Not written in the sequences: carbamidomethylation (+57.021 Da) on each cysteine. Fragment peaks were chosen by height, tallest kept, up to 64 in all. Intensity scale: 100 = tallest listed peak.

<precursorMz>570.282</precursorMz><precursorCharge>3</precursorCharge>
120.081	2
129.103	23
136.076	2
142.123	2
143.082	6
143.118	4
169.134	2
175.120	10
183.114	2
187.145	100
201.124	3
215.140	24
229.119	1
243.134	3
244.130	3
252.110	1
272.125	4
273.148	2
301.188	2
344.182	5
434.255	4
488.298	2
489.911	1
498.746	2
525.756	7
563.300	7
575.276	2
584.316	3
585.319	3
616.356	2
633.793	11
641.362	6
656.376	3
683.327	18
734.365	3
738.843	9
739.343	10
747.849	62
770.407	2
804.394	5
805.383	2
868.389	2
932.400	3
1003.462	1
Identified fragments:
175.120  y1
183.114  internal-VT-H2O
187.145  a2
201.124  internal-VT
215.140  b2
229.119  internal-EV
243.134  internal-LE
273.148  y4-H2O^2+
344.182  b3
434.255  y3
525.756  y8^2+
563.300  y4
633.793  y10^2+
683.327  y11^2+
738.843  y12-H2O^2+
739.343  y12-H2O^2+ 13C
747.849  y12^2+
804.394  y13^2+
Top hit: TLEVTDRESDEKMR
Estimated probability: 99%
Mods: none
Chemical formula: C68H117N21O28S
Calculated monoisotopic mass: 1707.8098 Da
Taxon: Nematostella vectensis
Measured neutral mass: 1707.824 Da

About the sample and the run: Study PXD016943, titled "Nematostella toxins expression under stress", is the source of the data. The origin of the sample is Nematostella vectensis. Sample details: material: whole polyps (3 females pooled); strain: North Carolina population; treatment: control (20 °C, normal conditions). Digest: trypsin. Tandem mass spectra were obtained on Q Exactive by means of HCD fragmentation.